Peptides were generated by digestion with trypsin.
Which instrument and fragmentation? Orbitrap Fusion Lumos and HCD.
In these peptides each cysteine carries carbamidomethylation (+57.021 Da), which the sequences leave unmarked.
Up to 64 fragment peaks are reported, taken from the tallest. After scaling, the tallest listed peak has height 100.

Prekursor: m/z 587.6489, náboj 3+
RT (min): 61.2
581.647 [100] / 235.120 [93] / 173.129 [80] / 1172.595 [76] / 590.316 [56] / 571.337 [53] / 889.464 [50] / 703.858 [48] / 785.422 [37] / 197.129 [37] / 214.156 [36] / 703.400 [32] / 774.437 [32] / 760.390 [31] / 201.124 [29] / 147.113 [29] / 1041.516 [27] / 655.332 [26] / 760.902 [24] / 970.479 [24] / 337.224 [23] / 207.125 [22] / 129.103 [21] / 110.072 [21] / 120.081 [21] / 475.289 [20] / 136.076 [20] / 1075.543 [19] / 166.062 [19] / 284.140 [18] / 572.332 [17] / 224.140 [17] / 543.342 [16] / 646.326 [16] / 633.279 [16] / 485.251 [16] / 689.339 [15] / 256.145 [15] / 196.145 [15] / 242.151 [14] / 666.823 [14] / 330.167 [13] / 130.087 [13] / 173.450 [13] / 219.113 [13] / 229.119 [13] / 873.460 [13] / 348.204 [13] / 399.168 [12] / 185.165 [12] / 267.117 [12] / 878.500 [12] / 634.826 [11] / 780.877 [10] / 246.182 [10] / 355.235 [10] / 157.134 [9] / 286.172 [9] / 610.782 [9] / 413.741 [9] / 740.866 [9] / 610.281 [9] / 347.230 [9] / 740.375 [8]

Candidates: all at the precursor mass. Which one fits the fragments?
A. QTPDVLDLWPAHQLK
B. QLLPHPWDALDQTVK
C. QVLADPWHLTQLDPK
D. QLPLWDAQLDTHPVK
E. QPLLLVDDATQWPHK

It's B: QLLPHPWDALDQTVK.

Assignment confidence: 99%
Assigned peaks:
581.647  parent-H2O+++
235.120  int. PH
173.129  int. TV-CO
1172.595  y10+
590.316  y5+
571.337  b5-H2O+
889.464  y8+
703.858  y12++
214.156  a2+
703.400  y6+
774.437  y7+
201.124  int. TV
147.113  y1+
1041.516  b9-NH3+
655.332  y11++
970.479  b8-NH3+
337.224  b3-H2O+
207.125  int. PH-CO
129.103  y1-H2O+
110.072  imm(H)
475.289  y4+
1075.543  y9+
284.140  int. PW
224.140  b2-H2O+
646.326  y11-H2O++
633.279  int. PHPWD
485.251  b8-H2O++
256.145  int. PW-CO
242.151  b2+
130.087  y1-NH3+
229.119  int. LD
348.204  int. LPH
399.168  int. PWD
634.826  b11-H2O++
246.182  y2+
355.235  b3+
286.172  b5-H2O++
347.230  y3+